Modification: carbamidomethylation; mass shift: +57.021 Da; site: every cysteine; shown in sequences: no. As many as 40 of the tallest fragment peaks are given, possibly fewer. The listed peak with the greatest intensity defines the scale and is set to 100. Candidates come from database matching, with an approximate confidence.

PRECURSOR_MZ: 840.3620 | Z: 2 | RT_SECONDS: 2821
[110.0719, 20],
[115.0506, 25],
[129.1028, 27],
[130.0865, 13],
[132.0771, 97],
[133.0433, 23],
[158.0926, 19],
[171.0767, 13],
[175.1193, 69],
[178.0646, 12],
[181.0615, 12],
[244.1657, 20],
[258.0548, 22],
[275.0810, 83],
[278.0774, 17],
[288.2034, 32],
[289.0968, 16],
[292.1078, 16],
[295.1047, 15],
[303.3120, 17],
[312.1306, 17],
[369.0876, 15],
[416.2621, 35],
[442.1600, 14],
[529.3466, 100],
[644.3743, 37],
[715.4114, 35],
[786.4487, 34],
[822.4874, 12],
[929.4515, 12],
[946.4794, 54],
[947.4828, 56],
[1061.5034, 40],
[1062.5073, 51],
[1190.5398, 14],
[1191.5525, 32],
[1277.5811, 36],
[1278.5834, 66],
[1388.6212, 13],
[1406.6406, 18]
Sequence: NCQSEDCAADLQLR
Confidence: very strong, 99%
Alternatives: n/a
Modified residues: only the fixed ones; Molecular formula: C64H106N22O27S2; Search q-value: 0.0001; Organism: Mus musculus
Interpreted peaks:
- y1, 175.1193
- y2, 288.2034
- y3, 416.2621
- y4, 529.3466
- y5, 644.3743
- y6, 715.4114
- y7, 786.4487
- y8, 946.4794
- y9, 1061.5034
- y10, 1190.5398
- y11, 1277.5811
- b2, 275.0810
- y1-17, 158.0926
- y8-17, 929.4515
- y12-17, 1388.6212
- b2-17, 258.0548
- int. CQ, 289.0968
- imm(C(cam)), 133.0433
- y8 M+1, 947.4828
- y9 M+1, 1062.5073

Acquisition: Source species: Mus musculus. The proteins underwent trypsin digestion. Acquisition details: instrument Q Exactive HF, fragmentation HCD.